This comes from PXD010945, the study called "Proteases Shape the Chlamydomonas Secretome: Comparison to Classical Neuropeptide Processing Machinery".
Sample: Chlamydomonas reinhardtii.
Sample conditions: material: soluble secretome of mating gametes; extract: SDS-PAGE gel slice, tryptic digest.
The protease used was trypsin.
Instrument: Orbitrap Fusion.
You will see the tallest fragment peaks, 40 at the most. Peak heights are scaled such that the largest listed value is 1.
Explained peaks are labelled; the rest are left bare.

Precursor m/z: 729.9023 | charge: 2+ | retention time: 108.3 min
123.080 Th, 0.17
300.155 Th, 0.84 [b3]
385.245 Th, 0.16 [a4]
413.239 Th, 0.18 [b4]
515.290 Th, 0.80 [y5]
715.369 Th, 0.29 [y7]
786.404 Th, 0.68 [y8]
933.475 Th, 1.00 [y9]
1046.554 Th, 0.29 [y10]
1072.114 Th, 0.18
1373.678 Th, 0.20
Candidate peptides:
#1 LADILFAAEPGSVR - 0.90
PTMs: none
Formula: C66H107N17O20
Calculated monoisotopic mass: 1457.7878 Da
Error: +1.5 ppm
Explained intensity: 89%
Backbone bonds with an ion: 6 of 13
Neutral mass: 1457.790 Da